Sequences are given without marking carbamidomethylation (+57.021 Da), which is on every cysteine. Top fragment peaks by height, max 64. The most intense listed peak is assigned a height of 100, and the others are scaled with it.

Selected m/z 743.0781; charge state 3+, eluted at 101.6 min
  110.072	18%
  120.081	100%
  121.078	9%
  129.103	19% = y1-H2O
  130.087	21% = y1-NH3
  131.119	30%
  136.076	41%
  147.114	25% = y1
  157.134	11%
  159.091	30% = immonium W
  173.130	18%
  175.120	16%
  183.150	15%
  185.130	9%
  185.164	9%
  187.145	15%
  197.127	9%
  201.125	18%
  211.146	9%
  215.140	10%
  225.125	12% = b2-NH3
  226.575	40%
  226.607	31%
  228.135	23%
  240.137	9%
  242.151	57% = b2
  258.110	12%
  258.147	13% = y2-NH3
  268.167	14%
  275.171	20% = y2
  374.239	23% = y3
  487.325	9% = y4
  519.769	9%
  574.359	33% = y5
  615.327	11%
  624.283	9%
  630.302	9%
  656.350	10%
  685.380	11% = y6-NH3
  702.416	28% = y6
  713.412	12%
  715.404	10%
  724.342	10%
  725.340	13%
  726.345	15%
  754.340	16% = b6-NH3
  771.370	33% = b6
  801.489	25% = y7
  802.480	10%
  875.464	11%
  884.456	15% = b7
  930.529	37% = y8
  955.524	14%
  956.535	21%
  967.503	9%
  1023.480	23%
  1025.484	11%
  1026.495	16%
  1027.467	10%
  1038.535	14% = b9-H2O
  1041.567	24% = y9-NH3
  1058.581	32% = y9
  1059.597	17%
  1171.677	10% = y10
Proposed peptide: LQWDEVLATLQEVQSIVQK
Chance of being right: 0.99
Modifications: none | Calculated mass: 2226.1896 Da | Error: +10.3 ppm | Share of listed intensity explained: 41% | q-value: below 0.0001

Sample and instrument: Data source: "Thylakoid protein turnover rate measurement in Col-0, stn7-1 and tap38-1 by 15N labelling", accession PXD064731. Organism: Arabidopsis thaliana. Protein digestion was performed with trypsin. MS instrument: Orbitrap Exploris 240 | fragmentation: HCD.